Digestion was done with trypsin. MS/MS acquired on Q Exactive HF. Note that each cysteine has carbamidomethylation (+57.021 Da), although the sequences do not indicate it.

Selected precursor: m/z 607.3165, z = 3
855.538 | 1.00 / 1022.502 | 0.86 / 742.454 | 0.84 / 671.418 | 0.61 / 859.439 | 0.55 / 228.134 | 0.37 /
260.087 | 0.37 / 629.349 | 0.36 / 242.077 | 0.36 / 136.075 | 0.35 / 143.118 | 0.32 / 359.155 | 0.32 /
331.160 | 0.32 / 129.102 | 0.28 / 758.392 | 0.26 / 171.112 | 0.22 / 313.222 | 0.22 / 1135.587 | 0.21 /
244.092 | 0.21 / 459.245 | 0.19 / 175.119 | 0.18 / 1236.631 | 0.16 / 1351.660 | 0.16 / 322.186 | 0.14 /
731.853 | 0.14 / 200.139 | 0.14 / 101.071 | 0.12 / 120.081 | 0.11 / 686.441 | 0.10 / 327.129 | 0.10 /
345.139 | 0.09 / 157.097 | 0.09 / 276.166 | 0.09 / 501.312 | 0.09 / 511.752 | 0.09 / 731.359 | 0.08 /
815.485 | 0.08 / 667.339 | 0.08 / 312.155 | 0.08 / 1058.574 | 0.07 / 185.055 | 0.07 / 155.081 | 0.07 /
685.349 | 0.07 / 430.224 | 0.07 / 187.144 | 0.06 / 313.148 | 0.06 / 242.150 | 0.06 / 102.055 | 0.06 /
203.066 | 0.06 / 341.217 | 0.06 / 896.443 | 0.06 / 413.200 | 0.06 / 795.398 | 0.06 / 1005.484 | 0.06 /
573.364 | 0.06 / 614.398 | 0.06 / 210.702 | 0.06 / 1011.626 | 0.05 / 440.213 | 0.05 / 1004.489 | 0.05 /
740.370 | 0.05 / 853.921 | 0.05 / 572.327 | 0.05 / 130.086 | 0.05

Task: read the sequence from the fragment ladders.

Precursor m/z = 607.3165, charge = 3+, neutral mass = 1818.928 Da.

Beginning at water plus a proton (19.018), read the y ions from the C-terminus:
y1 175.119: +156.101 = R
y2 322.186: +147.067 = F
y3 459.245: +137.059 = H
y4 572.327: +113.082 = L/I
y5 629.349: +57.022 = G
y6 758.392: +129.043 = E
y7 859.439: +101.047 = T
y8 1022.502: +163.063 = Y
y9 1135.587: +113.085 = L/I
y10 1236.631: +101.044 = T
y11 1351.660: +115.029 = D
How far from the last y ion to MH+? 468.27 = a gap of unknown composition

b ions read from the N-terminal end; the starting point is a proton (1.007):
b2 171.112: +170.105 = a gap, perhaps A + V, or G + L/I
b3 228.134: +57.022 = G
b4 341.217: +113.083 = L/I
b 685.349: +344.132 = a gap of unknown composition

The complement of y 1351.660 lies 128.07 from b 341.217: Q

That gives <gap 170.105>GLQDTLYTEGLHFR; these steps do not settle the rest. Each L may be isoleucine.

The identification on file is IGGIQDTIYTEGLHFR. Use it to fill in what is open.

The gap of 170.105 is IG, calculated 170.106.
Its calculated mass is 1818.926 Da, and the precursor gives 1818.928.

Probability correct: 99%
Assignments: {"y8": 1022.502, "y7": 859.439, "b3": 228.134, "y5": 629.349, "Imm-Y": 136.075, "a2": 143.118, "y6": 758.392, "b2": 171.112, "a4": 313.222, "y9": 1135.587, "QD internal": 244.092, "y3": 459.245, "y1": 175.119, "y10": 1236.631, "y11": 1351.660, "y2": 322.186, "y12-NH3++": 731.853, "a3": 200.139, "Imm-Q": 101.071, "Imm-F": 120.081, "QDT-H2O internal": 327.129, "QDT internal": 345.139, "y8++": 511.752, "y12-H2O++": 731.359, "b7-H2O": 667.339, "b7": 685.349, "y7++": 430.224, "IQ internal": 242.150, "Imm-E": 102.055, "b4": 341.217, "y8-NH3": 1005.484, "y8-H2O": 1004.489, "y12++": 740.370, "y15++": 853.921, "y4": 572.327}